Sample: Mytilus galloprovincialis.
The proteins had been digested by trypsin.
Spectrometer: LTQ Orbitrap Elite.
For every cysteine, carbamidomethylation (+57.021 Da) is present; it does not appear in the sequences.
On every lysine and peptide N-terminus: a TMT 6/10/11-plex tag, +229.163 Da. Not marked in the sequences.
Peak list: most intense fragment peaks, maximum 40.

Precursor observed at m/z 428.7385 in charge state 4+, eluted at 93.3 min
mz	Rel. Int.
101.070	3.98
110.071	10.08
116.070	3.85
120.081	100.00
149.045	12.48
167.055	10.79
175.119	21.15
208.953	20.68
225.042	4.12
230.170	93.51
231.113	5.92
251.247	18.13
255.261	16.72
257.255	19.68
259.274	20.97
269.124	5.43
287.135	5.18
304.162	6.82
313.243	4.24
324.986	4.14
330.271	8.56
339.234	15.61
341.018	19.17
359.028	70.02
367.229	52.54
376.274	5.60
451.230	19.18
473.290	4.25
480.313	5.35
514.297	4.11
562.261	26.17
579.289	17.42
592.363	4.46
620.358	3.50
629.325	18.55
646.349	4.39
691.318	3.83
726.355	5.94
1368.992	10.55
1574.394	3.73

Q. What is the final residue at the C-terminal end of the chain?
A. Arginine, i.e. R.

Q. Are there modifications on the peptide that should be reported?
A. Nope.

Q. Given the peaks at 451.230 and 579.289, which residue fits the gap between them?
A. Difference 128.059, in line with glutamine (Q) (residue mass 128.059).

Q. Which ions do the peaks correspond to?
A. 175.119 -> y1 +R, 304.162 -> y2 +E, 451.230 -> y3 +F, 579.289 -> y4 +Q, 726.355 -> y5 +F, 367.229 -> b1 +H, 514.297 -> b2 +F, 629.325 -> b3 +D, 287.135 -> y2-NH3, 562.261 -> y4-NH3, 339.234 -> a1, 473.290 -> int DK, 620.358 -> int FDK, 101.070 -> immonium Q, 110.071 -> immonium H, 120.081 -> immonium F, 230.170 -> intact tag

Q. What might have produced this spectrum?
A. HFDKFQFER - firm, 99%